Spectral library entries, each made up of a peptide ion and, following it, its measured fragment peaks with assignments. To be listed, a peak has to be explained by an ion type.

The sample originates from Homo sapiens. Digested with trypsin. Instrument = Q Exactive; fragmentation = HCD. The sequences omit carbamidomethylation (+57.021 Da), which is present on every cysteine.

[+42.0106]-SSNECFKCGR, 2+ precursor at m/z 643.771
BEGIN PEAKS
102.055, 19 "a1"
112.087, 10 "immonium R-NH3"
120.081, 27 "immonium F"
130.050, 20 "b1"
133.043, 13 "immonium C(cam)"
158.092, 9 "y1-NH3"
175.119, 53 "y1"
199.071, 25 "b2-H2O"
232.140, 42 "y2"
313.115, 19 "b3-H2O"
331.125, 36 "b3"
392.172, 100 "y3"
414.188, 24 "y6++"
442.157, 8 "b4-H2O"
460.168, 25 "b4"
469.702, 31 "y7-H2O++"
478.708, 21 "y7++"
520.266, 45 "y4"
527.217, 7 "y8-NH3++"
535.729, 22 "y8++"
570.234, 8 "y9-H2O++"
570.734, 8 "y9-NH3++"
579.248, 44 "y9++"
635.248, 26 "precursor-NH3++"
667.336, 49 "y5"
827.365, 68 "y6"
938.392, 9 "y7-H2O"
956.406, 29 "y7"
END PEAKS
Probability: 0.99